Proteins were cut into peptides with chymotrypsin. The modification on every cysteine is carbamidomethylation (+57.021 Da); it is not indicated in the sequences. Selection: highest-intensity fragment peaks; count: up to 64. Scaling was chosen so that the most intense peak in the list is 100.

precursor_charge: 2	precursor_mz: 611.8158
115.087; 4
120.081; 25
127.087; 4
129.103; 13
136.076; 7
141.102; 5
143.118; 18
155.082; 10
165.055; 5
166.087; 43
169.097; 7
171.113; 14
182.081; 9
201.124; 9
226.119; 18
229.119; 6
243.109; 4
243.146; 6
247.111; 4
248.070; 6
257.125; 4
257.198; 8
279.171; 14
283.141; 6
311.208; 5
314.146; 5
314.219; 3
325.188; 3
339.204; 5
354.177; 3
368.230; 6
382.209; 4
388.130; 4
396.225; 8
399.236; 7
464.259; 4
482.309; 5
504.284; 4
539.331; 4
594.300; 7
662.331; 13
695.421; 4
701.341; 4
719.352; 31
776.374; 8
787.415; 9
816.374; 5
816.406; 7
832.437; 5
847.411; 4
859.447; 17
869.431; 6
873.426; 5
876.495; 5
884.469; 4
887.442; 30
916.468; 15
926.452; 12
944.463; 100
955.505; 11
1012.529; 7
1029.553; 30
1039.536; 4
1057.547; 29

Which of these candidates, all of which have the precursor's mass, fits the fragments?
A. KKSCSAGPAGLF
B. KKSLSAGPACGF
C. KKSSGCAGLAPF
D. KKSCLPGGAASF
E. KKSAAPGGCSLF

A, i.e. KKSCSAGPAGLF. Compare the matched b and y ions: 10 for A, 3 for B, 6 for C, 3 for D and 5 for E.

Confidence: confident, 99%
Assignments: immonium F (120.081), int(GP-28) (127.087), int(PA-28) (141.102), int(GL-28) (143.118), int(GP) (155.082), y(1) (166.087), int(PA) (169.097), int(GL) (171.113), int(AGP) (226.119), int(SC) (248.070), b(2) (257.198), y(2) (279.171), int(GPAG) (283.141), int(PAGL) (339.204), y(5) (504.284), b(6) (662.331), b(7)-18 (701.341), b(7) (719.352), b(8) (816.406), a(9) (859.447), b(9)-18 (869.431), b(9) (887.442), a(10) (916.468), b(10)-18 (926.452), b(10) (944.463), a(11) (1029.553), b(11)-18 (1039.536), b(11) (1057.547)